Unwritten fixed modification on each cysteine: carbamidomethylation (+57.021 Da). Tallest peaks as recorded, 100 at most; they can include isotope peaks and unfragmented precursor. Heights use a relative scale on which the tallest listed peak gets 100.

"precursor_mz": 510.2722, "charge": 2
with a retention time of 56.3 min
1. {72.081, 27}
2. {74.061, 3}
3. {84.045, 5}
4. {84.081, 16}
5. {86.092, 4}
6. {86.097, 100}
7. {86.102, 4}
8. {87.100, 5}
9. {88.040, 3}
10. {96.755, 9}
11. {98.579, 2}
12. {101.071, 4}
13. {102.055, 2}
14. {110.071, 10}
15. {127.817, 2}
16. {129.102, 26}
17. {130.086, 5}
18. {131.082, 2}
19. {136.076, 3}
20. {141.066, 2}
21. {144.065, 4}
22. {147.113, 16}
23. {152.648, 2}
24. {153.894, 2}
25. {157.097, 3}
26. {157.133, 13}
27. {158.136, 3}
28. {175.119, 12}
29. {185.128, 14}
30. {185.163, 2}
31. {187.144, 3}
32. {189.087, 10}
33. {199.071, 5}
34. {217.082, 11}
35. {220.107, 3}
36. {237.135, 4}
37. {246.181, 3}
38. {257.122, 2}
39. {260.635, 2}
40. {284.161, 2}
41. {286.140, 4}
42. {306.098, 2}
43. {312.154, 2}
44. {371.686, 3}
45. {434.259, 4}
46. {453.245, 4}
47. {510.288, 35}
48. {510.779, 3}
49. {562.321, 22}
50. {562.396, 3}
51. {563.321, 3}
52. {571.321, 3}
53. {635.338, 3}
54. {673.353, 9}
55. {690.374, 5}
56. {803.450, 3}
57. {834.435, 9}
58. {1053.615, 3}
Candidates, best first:
1. DTIQGASTVK | 0.99
Share of listed intensity explained: 61%; Cleavages seen: 6 of 9; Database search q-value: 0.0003; Neutral mass: 1018.530 Da; Residues whose order the peaks leave open: D1-T2, G5-A6, S7-T8
Peak identities: immonium V at 72.081 | immonium T at 74.061 | immonium Q-17 at 84.045 | immonium K-17 at 84.081 | immonium L/I at 86.097 | immonium L/I 13C at 87.100 | a1 at 88.040 | immonium Q at 101.071 | y1-18 at 129.102 | y1-17 at 130.086 | y1 at 147.113 | a2 at 189.087 | b2-18 at 199.071 | b2 at 217.082 | y2 at 246.181 | int QGA at 257.122 | b3-18 at 312.154 | y4 at 434.259 | y6 at 562.321 | y6 13C at 563.321 | y7-17 at 673.353 | y7 at 690.374 | y8 at 803.450

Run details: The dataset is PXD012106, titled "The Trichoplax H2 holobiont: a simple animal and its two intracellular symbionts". Sampled organism(s): Trichoplax sp. H2. Protease for the digest: trypsin. Which instrument and fragmentation? Q Exactive and HCD.